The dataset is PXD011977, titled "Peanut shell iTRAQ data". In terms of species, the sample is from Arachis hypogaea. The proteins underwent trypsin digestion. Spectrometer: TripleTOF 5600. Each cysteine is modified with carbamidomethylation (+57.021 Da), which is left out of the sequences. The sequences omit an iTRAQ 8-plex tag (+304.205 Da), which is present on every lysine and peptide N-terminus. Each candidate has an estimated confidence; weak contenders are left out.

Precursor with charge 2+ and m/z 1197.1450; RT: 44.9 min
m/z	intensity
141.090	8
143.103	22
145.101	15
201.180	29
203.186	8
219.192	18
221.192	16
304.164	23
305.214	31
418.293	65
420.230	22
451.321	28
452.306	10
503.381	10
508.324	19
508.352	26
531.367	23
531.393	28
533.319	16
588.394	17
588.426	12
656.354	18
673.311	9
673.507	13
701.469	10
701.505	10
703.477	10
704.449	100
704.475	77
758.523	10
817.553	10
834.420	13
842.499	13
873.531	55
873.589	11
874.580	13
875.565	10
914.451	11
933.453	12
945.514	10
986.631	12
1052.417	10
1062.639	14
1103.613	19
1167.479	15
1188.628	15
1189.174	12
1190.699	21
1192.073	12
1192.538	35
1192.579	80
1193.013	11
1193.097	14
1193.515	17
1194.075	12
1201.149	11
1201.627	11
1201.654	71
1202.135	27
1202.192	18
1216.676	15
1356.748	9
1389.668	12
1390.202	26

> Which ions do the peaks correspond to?
305.214 (cleaved tag) | 418.293 (b1) | 451.321 (y1) | 503.381 (a2) | 508.352 (y2) | 531.393 (b2) | 588.394 (b3) | 701.505 (b4) | 704.449 (y4) | 758.523 (b5) | 817.553 (y5) | 873.531 (b6) | 874.580 (y6) | 986.631 (b7) | 1062.639 (y8) | 1190.699 (y9)

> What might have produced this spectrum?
{"ILGLGDLGCQGMGIPVGK": "99%"}

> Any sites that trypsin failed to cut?
Missed sites: 0.

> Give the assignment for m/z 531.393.
The peak at m/z 531.393 is b2: the first 2 residues (IL), charge 1+.